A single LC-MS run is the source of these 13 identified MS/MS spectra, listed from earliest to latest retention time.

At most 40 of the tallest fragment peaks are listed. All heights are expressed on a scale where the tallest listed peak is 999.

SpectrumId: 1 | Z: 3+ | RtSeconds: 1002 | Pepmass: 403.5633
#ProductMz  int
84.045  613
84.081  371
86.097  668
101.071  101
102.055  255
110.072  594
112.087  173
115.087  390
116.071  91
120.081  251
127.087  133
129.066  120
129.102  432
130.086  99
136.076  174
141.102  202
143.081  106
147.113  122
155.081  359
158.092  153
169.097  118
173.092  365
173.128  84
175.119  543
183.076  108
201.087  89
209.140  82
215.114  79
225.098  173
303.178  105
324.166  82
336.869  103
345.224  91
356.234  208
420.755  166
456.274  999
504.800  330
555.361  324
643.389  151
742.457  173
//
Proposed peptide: EAPAERPILGR
Confidence: 0.99
Calculated mass: 1207.6673 Da
Neutral mass: 1207.668 Da
Residues the ladder does not order: E1-A2, P7-I8, L9-G10
Peaks accounted for:
84.05	immonium E-H2O
86.10	immonium L/I
102.06	a1
112.09	immonium R-NH3
141.10	AP-CO internal
158.09	y1-NH3
169.10	AP internal
173.09	a2
175.12	y1
183.08	b2-H2O
201.09	b2
215.11	y2-NH3
336.87	y9^3
345.22	y3
356.23	y6^2
420.76	y7^2
456.27	y8^2
504.80	y9^2
555.36	y5

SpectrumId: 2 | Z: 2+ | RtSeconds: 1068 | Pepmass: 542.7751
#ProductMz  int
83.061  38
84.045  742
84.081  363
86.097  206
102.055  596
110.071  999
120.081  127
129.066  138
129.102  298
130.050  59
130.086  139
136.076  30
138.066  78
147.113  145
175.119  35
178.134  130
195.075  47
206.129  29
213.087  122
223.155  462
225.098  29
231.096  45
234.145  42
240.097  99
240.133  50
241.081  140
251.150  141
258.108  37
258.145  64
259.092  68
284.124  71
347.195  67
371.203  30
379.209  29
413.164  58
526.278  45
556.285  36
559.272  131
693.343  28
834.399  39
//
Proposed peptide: HIGAFPDAEK
Confidence: 0.99
Calculated mass: 1083.5349 Da
Neutral mass: 1083.536 Da
Residues the ladder does not order: H1-I2, G3-A4, P6-D7, A8-E9
Peaks accounted for:
84.05	immonium E-H2O
84.08	immonium K-NH3
86.10	immonium L/I
102.06	immonium E
110.07	immonium H
120.08	immonium F
129.07	GA internal
129.10	y1-H2O
130.09	y1-NH3
147.11	y1
213.09	PD internal
223.16	a2
251.15	b2
258.15	y2-H2O
284.12	PDA internal
347.20	y3
379.21	b4
413.16	PDAE internal
526.28	b5
559.27	y5
834.40	y8

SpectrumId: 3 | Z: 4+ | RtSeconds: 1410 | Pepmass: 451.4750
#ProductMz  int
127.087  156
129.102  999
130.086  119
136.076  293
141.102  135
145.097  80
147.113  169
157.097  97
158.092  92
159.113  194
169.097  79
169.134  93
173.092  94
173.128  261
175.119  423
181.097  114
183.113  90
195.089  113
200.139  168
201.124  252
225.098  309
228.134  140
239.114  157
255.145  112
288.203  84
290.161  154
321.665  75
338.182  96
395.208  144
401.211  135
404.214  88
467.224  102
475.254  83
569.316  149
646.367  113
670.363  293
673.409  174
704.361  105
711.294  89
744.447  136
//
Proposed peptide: HSLEEDLATHTSGHLR
Confidence: 0.99
Calculated mass: 1801.8707 Da
Neutral mass: 1801.871 Da
Residues the ladder does not order: H1-S2, E5-D6, L7-T9, S12-H14
Peaks accounted for:
158.09	y1-NH3
175.12	y1
225.10	b2
288.20	y2
338.18	b3
395.21	y7-H2O^2
404.21	y7^2
467.22	b4
569.32	y5
670.36	y6
711.29	b6

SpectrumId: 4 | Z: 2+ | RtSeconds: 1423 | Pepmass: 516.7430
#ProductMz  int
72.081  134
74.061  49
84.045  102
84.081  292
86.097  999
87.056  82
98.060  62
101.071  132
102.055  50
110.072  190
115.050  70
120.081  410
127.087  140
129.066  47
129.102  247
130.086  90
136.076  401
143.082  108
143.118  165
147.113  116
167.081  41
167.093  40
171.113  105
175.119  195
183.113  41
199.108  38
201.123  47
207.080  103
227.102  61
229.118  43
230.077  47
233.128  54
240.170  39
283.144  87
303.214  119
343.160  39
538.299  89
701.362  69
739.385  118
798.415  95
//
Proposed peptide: M[Oxidation]SPYSLYR
Confidence: 0.98
Calculated mass: 1031.4746 Da
Neutral mass: 1031.471 Da
Residues the ladder does not order: M1-S2, S5-Y7
Peaks accounted for:
86.10	immonium L/I
136.08	immonium Y
175.12	y1
207.08	a2
538.30	y4
701.36	y5
798.42	y6

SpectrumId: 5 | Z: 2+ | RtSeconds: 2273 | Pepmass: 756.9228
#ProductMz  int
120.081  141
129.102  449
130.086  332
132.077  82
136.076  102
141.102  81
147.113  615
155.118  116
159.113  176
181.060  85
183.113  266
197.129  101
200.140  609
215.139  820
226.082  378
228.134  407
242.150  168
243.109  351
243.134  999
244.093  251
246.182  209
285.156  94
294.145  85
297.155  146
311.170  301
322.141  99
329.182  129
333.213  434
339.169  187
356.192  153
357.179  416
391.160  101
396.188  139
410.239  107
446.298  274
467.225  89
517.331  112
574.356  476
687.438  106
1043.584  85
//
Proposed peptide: IENLNQNIGALSVK
Confidence: 0.99
Calculated mass: 1511.8308 Da
Neutral mass: 1511.831 Da
Residues the ladder does not order: I1-E2, N5-N7
Peaks accounted for:
129.10	y1-H2O
130.09	y1-NH3
147.11	y1
200.14	NL-CO internal
215.14	a2
226.08	EN-H2O internal
228.13	NL internal
242.15	IGA internal
243.11	NQ internal
243.13	b2
244.09	EN internal
246.18	y2
285.16	NIG internal
329.18	a3
333.21	y3
339.17	b3-H2O
356.19	LNQ internal
357.18	b3
446.30	y4
517.33	y5
574.36	y6
687.44	y7
1043.58	y10

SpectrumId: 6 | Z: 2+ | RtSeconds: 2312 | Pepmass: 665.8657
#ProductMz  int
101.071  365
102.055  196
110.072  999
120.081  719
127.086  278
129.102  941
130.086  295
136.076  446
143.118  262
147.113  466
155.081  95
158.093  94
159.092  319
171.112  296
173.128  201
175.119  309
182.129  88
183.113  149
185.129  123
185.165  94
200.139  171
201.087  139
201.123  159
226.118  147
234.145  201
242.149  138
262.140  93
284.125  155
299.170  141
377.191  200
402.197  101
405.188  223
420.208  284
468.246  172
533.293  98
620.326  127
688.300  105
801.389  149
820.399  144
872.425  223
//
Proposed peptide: LGIQVAESIGTDK
Confidence: 0.99
Calculated mass: 1329.7140 Da
Neutral mass: 1329.717 Da
Residues the ladder does not order: L1-G2, I3-V5, A6-E7, G10-T11
Peaks accounted for:
101.07	immonium Q
102.06	immonium E
129.10	y1-H2O
130.09	y1-NH3
143.12	a2
147.11	y1
171.11	b2
262.14	y2
299.17	GIQ internal
402.20	y4-H2O
420.21	y4
533.29	y5
620.33	y6
820.40	y8

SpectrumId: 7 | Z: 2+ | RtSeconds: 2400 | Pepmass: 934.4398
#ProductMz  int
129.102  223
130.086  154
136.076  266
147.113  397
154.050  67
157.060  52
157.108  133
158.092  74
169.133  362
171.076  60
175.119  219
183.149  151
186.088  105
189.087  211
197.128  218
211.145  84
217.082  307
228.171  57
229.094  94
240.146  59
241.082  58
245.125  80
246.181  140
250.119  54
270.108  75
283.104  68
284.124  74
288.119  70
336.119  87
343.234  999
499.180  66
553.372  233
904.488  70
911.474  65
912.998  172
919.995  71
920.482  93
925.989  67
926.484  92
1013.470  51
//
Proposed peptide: SEANNYDSVYGDPIPVK
Confidence: 0.90
Calculated mass: 1866.8636 Da
Neutral mass: 1866.865 Da
Residues the ladder does not order: S1-E2, N4-D12, P13-I14
Peaks accounted for:
129.10	y1-H2O
130.09	y1-NH3
136.08	immonium Y
147.11	y1
158.09	AN-CO internal
169.13	PV-CO internal
183.15	PI-CO internal
186.09	AN internal
189.09	a2
197.13	PV internal
211.15	PI internal
217.08	b2
228.17	y2-H2O
229.09	NN internal
246.18	y2
270.11	b3-H2O
288.12	b3
336.12	YGD internal
343.23	y3
499.18	b5-NH3
553.37	y5

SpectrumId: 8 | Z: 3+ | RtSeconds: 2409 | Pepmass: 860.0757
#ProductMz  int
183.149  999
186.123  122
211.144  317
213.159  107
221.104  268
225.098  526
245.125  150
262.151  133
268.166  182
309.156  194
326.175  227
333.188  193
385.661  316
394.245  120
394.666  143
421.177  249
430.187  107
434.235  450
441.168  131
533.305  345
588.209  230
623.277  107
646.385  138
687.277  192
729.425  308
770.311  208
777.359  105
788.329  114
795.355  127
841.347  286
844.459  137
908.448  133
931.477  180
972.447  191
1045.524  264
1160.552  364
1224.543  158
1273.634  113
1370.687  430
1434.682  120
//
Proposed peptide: SHTDM[Oxidation]VTAIATPIDNSDM[Oxidation]IVTASR
Confidence: 0.99
Calculated mass: 2577.2051 Da
Neutral mass: 2577.205 Da
Residues the ladder does not order: S1-H2, T3-D4, A10-T11, P12-I13, D14-S16, D17-M18, S23-R24
Peaks accounted for:
183.15	PI-CO internal
211.14	PI internal
213.16	IV internal
225.10	b2
245.13	y2-NH3
262.15	y2
333.19	y3
385.66	b7-H2O^2
394.67	b7^2
421.18	b8-H2O^2
430.19	b8^2
434.24	y4
441.17	b4
533.31	y5
588.21	b5
623.28	b6-CH4SO
646.39	y6
687.28	b6
729.43	y7-CH4SO
770.31	b7-H2O
788.33	b7
841.35	b8-H2O
908.45	y8
972.45	b9
1045.52	y10-CH4SO
1160.55	y11-CH4SO
1224.54	y11
1273.63	y12-CH4SO
1370.69	y13-CH4SO
1434.68	y13

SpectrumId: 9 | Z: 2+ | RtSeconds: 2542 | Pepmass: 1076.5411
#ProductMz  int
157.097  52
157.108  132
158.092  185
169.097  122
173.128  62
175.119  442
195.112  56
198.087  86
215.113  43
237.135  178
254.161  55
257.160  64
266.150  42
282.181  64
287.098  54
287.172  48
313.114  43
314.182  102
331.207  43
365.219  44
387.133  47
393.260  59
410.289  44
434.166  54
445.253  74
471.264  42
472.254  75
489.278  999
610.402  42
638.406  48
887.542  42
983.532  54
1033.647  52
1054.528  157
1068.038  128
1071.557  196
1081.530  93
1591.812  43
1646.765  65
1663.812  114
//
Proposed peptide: RPALTVFGNDYNTVDGTGVR
Confidence: 0.90
Calculated mass: 2151.0709 Da
Neutral mass: 2151.068 Da
Residues the ladder does not order: R1-P2, A3-V6, F7-D10, Y11-D15, G16-T17, G18-V19
Peaks accounted for:
157.10	GV internal
157.11	y1-H2O
158.09	y1-NH3
169.10	PA internal
175.12	y1
237.14	b2-NH3
254.16	b2
257.16	y2-NH3
282.18	PAL internal
287.10	GND internal
314.18	y3-NH3
331.21	y3
434.17	FGND internal
471.26	y5-H2O
472.25	y5-NH3
489.28	y5
610.40	a6
638.41	b6
1054.53	b10-NH3
1068.04	p-NH3^2
1071.56	b10
1081.53	y10
1646.77	b15-NH3
1663.81	b15

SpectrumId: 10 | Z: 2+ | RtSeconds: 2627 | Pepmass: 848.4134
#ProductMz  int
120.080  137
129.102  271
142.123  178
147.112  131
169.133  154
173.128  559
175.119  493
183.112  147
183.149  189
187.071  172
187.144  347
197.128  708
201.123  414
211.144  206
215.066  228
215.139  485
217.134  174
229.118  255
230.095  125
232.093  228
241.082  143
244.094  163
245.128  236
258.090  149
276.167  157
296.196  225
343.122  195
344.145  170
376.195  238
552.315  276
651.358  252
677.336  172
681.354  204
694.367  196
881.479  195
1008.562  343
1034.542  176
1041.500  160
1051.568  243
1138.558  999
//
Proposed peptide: LTVEDPC[Carbamidomethyl]TVEYITR
Confidence: 0.99
Calculated mass: 1694.8185 Da
Neutral mass: 1694.812 Da
Residues the ladder does not order: L1-T2, V3-D5, T8-V9, Y11-I12
Peaks accounted for:
173.13	TV-CO internal
175.12	y1
183.11	TV-H2O internal
187.14	a2
197.13	b2-H2O
201.12	TV internal
215.14	b2
229.12	VE internal
230.10	PC[Carbamidomethyl]-CO internal
258.09	PC[Carbamidomethyl] internal
276.17	y2
296.20	b3-H2O
344.15	VED internal
552.32	y4
681.35	y5
881.48	y7
1041.50	y8
1138.56	y9

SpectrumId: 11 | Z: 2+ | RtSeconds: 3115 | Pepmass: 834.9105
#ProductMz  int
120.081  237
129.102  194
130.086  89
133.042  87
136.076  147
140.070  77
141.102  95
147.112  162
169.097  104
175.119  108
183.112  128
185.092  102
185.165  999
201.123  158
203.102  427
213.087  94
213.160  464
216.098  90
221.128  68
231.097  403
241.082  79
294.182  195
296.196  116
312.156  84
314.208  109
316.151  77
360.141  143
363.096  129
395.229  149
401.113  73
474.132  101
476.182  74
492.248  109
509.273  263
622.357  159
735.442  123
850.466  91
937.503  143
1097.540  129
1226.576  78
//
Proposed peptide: LVTEEC[Carbamidomethyl]SDLLNTFK
Confidence: 0.99
Calculated mass: 1667.8076 Da
Neutral mass: 1667.806 Da
Residues the ladder does not order: L1-V2
Peaks accounted for:
120.08	immonium F
129.10	y1-H2O
130.09	y1-NH3
133.04	immonium C(cam)
147.11	y1
183.11	VT-H2O internal
185.17	a2
201.12	VT internal
203.10	TE-CO internal
213.09	TE-H2O internal
213.16	b2
216.10	NT internal
231.10	TE internal
294.18	y2
296.20	b3-H2O
314.21	b3
316.15	SDL internal
360.14	TEE internal
363.10	C[Carbamidomethyl]SD internal
395.23	y3
476.18	C[Carbamidomethyl]SDL internal
492.25	y4-NH3
509.27	y4
622.36	y5
735.44	y6
850.47	y7
937.50	y8
1097.54	y9
1226.58	y10

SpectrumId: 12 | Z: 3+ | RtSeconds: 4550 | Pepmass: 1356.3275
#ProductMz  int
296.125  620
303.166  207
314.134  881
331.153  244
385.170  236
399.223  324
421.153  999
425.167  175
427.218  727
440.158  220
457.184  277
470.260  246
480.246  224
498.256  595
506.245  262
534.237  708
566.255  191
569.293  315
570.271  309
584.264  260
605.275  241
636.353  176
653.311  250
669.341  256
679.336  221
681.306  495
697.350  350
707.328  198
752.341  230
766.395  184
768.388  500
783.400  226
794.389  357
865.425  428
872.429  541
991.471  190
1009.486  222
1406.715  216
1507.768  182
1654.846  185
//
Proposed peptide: AAQPSEIAPC[Carbamidomethyl]YLFLASLQDSSYFTGQVLHPNGGMIVNA
Confidence: 0.90
Calculated mass: 4065.9605 Da
Neutral mass: 4065.961 Da
Residues the ladder does not order: A1-E6, P9-Y22, G25-L28, P30-I35, V36-A38
Peaks accounted for:
296.13	PSE-H2O internal
303.17	y3
314.13	PSE internal
399.22	y4-NH3
421.15	PC[Carbamidomethyl]Y internal
427.22	PSEI internal
457.18	PNGGM internal
498.26	PSEIA internal
534.24	PC[Carbamidomethyl]YL internal
566.26	b6-H2O
570.27	PNGGMI internal
584.26	b6
679.34	b7-H2O
681.31	PC[Carbamidomethyl]YLF internal
697.35	b7
768.39	b8
794.39	PC[Carbamidomethyl]YLFL internal
872.43	y9
1009.49	y10
1406.72	y14
1507.77	y15
1654.85	y16

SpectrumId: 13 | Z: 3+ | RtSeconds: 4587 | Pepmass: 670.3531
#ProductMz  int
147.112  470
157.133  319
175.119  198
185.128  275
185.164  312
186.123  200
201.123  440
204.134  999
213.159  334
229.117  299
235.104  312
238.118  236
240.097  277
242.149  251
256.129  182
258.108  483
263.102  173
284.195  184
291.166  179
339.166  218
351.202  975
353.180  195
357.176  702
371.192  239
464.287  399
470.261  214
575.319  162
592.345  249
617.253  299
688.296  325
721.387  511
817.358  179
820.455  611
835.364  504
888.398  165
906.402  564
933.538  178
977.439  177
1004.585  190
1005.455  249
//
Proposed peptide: APGTTMEFAVAIVEQLFGK
Confidence: 0.99
Calculated mass: 2008.0339 Da
Neutral mass: 2008.037 Da
Residues the ladder does not order: A1-E7
Peaks accounted for:
147.11	y1
157.13	AI-CO internal
185.13	AI internal
185.16	IV-CO internal
186.12	y2-H2O
201.12	VE-CO internal
204.13	y2
213.16	IV internal
229.12	VE internal
238.12	PGT-H2O internal
240.10	EQ-H2O internal
242.15	QL internal
256.13	PGT internal
258.11	EQ internal
284.20	VAI internal
339.17	VEQ-H2O internal
351.20	y3
353.18	EQL-H2O internal
357.18	VEQ internal
371.19	EQL internal
464.29	y4
470.26	IVEQ internal
575.32	y5-NH3
592.35	y5
688.30	b7
721.39	y6
817.36	b8-H2O
820.46	y7
835.36	b8
888.40	b9-H2O
906.40	b9
933.54	y8
1004.59	y9

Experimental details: Protease used: trypsin. Fragmentation: HCD.